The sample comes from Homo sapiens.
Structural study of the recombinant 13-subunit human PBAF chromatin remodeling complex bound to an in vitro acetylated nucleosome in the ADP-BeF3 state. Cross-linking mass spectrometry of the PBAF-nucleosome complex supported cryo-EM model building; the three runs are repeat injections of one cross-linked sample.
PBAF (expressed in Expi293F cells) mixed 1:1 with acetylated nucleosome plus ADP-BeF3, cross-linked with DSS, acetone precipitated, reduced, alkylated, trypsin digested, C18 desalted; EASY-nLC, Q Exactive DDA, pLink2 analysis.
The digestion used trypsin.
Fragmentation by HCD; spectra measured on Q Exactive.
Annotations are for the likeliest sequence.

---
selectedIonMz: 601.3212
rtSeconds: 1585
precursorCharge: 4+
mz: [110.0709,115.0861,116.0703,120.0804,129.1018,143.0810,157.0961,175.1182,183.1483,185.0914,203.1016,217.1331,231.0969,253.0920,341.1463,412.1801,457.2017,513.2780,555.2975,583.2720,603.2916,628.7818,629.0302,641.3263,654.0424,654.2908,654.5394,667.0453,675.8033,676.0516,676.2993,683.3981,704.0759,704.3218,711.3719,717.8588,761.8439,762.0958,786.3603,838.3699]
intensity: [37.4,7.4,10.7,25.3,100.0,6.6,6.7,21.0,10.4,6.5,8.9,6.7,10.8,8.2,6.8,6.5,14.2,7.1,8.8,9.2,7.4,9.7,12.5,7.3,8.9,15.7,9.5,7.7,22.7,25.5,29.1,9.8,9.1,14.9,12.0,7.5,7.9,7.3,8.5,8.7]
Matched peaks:
  129.10 y1-H2O
  110.07 immonium H
  120.08 immonium F
  711.37 y21+++
  717.86 y15++
  115.09 a2
  641.33 y19+++
  143.08 b2
Possible peptides: {"AAKPLPFKDPNFVHSGHGGAVAGK": "60%"}